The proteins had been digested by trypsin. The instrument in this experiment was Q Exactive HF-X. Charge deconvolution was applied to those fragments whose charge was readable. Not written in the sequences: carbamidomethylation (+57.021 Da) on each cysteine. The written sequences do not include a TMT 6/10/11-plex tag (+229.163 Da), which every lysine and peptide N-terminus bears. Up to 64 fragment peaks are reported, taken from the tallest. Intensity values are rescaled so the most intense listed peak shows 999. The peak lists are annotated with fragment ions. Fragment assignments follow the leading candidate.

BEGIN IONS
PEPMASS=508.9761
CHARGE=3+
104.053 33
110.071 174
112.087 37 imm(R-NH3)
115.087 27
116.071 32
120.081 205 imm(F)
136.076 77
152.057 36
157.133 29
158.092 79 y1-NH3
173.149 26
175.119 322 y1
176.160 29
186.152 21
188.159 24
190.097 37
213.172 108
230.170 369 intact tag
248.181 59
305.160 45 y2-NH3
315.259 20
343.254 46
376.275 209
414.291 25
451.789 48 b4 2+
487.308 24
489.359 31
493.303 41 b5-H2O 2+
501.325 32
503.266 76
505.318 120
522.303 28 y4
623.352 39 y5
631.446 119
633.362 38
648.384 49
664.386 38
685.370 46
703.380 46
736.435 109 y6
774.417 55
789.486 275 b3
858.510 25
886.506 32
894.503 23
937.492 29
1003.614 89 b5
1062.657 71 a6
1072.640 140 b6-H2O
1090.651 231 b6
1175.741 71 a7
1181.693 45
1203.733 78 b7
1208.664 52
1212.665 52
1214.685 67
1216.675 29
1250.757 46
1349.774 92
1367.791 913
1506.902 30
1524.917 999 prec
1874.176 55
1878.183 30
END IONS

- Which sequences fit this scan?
  1) SKDITSLFR (prob. 0.99)

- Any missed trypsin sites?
  1 (after K2).